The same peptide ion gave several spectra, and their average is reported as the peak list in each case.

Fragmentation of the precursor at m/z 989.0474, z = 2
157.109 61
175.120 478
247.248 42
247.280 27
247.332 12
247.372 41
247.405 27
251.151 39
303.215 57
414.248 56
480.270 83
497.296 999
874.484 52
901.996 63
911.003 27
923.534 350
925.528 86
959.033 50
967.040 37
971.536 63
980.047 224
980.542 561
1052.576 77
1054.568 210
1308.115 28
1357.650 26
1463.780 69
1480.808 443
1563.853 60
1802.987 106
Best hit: RGSLPIALDEVITDGHKR 90%
Mods: none | Explained intensity: 90% | Backbone bonds with an ion: 7 of 17 | Protein's organism: Escherichia coli | Order not fixed by the main ion series: G2-L4, P5-D9, V11-D14, G15-H16
Fragment annotation: y1 (175.120); y2 (303.215); y4 (497.296); y8 (925.528); y9 (1054.568); y14 (1563.853); y17++ (911.003); b4 (414.248); b9 (923.534); b10 (1052.576); b14 (1480.808); b17 (1802.987); b17++ (901.996); y1-H2O (157.109); y4-NH3 (480.270); b14-NH3 (1463.780); precursor-H2O++ (980.047); precursor-NH3++ (980.542)

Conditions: Sampled organism(s): Escherichia coli. Note that fragmentation was by HCD.